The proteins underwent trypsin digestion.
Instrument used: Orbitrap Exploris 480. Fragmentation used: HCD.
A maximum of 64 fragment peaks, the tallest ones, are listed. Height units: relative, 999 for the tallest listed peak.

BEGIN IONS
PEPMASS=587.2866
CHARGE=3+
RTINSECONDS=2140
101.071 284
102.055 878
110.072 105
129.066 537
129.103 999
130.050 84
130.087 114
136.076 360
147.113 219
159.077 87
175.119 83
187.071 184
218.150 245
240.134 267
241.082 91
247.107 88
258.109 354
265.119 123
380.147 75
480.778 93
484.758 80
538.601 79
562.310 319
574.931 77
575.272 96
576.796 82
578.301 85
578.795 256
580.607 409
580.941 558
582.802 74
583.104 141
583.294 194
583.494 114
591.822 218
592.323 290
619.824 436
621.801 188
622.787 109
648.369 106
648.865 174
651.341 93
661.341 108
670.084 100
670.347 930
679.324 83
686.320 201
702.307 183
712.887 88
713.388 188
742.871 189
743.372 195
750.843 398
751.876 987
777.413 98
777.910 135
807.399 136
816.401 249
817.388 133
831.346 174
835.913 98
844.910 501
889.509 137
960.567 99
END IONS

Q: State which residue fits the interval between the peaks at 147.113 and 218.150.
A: It works out to 71.037, which fits alanine (A) (residue mass 71.037).

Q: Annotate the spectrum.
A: [(147.113, "y1+ +K"), (218.150, "y2+ +A"), (889.509, "y8+"), (480.778, "y9++ +A"), (562.310, "y10++ +Y"), (619.824, "y11++ +D"), (670.347, "y12++ +T"), (751.876, "y13++ +Y"), (816.401, "y14++ +E"), (844.910, "y15++ +G"), (129.066, "b2+ +AG"), (258.109, "b3+ +E"), (129.103, "y1-H2O+"), (130.087, "y1-NH3+"), (661.341, "y12-H2O++"), (742.871, "y13-H2O++"), (743.372, "y13-NH3++"), (807.399, "y14-H2O++"), (835.913, "y15-H2O++"), (101.071, "a2+"), (159.077, "internal-AS"), (187.071, "internal-GE"), (247.107, "internal-YT-H2O"), (265.119, "internal-YT"), (380.147, "internal-YTD"), (102.055, "immonium E"), (136.076, "immonium Y")]

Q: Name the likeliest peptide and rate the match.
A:
1. AGEYTDYASQKAKEAK, probability 0.99

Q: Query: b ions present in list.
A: b2 and b3.

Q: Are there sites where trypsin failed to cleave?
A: Missed cleavage count: 2; located after K11 and K13.